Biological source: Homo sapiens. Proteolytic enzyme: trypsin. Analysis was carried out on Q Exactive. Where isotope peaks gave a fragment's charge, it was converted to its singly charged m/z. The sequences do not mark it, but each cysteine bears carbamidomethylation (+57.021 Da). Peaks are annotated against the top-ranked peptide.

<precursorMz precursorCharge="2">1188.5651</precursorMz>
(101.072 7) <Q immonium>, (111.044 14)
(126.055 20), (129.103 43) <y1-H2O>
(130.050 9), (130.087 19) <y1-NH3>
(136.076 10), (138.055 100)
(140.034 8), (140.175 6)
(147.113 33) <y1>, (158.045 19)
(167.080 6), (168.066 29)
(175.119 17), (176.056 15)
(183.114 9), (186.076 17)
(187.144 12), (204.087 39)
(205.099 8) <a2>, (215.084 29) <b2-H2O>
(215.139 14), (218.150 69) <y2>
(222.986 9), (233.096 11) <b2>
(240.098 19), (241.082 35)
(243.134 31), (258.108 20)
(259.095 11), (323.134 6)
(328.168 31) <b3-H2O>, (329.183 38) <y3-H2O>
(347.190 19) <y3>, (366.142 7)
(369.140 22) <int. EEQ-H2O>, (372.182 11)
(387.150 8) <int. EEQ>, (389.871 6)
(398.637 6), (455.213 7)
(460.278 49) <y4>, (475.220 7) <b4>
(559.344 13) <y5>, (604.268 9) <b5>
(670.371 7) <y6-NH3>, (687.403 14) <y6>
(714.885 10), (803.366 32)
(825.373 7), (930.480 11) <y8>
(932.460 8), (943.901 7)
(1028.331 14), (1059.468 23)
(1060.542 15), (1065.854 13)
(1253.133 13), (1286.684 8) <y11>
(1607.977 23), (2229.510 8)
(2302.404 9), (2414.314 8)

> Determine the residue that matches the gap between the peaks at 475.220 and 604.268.
Between the peaks lies a gap of 129.048, matching glutamate (E), for which the residue mass is 129.043.

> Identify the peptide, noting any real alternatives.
{"MTLEEQEQTQVEQDQVLEAK": 0.99}

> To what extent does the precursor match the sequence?
Calculated m/z 1188.5654 implies an error of -0.2 ppm.

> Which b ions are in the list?
b2, b4 and b5.

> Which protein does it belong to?
Kinesin-like protein KIF20B (KIF20B, Q96Q89), residues 1379 to 1398.

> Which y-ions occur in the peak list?
y1, y2, y3, y4, y5, y6, y8 and y11.